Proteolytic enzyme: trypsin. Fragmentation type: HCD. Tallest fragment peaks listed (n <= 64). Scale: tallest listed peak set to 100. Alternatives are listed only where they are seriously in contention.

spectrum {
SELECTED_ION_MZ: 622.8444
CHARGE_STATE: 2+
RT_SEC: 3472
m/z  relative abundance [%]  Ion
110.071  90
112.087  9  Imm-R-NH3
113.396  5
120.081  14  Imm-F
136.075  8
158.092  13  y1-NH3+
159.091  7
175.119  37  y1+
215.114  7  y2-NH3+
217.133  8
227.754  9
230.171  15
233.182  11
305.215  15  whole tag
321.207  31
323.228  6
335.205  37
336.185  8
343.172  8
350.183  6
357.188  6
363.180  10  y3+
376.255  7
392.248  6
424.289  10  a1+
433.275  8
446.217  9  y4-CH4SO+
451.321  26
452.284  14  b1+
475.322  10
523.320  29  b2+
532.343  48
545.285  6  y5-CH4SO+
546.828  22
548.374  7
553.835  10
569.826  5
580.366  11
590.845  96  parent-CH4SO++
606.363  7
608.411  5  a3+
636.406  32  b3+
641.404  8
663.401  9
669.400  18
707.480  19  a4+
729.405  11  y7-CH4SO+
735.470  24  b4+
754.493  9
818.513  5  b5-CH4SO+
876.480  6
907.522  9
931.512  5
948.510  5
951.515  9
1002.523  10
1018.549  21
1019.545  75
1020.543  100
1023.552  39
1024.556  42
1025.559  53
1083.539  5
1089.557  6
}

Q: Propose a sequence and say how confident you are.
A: (+304.21)-FAIVM(+15.99)MGR
ID confidence: strong, 90%
Not ruled out: (+304.21)-FAIVMM(+15.99)GR, very weak, 5%

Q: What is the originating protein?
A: Ubiquitin carboxyl-terminal hydrolase 7 (USP7, Q93009), residues 1040 to 1047.

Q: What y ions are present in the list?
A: y1 and y3.

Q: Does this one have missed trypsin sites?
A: Missed cleavages: none.